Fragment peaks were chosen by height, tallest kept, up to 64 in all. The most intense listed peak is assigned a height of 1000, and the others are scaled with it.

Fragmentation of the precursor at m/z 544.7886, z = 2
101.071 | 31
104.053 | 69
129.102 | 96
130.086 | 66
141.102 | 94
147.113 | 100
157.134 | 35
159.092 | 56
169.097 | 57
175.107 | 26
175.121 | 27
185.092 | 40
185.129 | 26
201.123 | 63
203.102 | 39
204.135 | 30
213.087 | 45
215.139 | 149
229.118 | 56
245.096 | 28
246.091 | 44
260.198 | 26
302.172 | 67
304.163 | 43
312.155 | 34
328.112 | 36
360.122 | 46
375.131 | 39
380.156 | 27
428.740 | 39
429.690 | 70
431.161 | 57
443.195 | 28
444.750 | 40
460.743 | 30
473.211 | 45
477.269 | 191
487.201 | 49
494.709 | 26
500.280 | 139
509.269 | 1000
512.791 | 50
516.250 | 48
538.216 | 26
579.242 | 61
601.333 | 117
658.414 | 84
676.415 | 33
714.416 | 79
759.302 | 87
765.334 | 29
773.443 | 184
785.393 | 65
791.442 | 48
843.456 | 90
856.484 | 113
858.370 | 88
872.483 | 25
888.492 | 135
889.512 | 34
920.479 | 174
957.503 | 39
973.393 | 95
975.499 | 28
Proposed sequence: APM(+15.99)DIPSTIK
Conf.: almost certain
PTMs: oxidation on M3
Calculated monoisotopic mass: 1087.5583 Da
Precursor error: +3.9 ppm
Backbone bonds with an ion: 6 of 9
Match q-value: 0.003
Stretches of unproven order: I5-T8
Marked peaks: 147.113 -> y(1) | 260.198 -> y(2) | 658.414 -> y(6) | 773.443 -> y(7) | 920.479 -> y(8) | 460.743 -> y(8)^2 | 509.269 -> y(9)^2 | 169.097 -> b(2) | 431.161 -> b(4) | 129.102 -> y(1)-H2O | 130.086 -> y(1)-NH3 | 856.484 -> y(8)-CH4SO | 428.740 -> y(8)-CH4SO^2 | 477.269 -> y(9)-CH4SO^2 | 141.102 -> a(2) | 512.791 -> precursor-CH4SO^2 | 302.172 -> STI internal | 360.122 -> PM(+15.99)D internal | 473.211 -> PM(+15.99)DI internal | 104.053 -> imm(M)

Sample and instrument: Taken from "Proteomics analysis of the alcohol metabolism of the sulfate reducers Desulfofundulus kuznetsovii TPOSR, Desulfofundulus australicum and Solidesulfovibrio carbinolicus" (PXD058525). Experimental condition: organism: Desulfofundulus kuznetsovii; strain: TPOSR; material: cells; genotype: wild type; treatment: electron donor: butanol; dose: 5 mM; medium: sulfate basal medium with cobalt and vitamin B12; time: mid-exponential phase; setting: 55 °C. The proteins had been digested by trypsin. Acquired on Orbitrap Exploris 480 with HCD.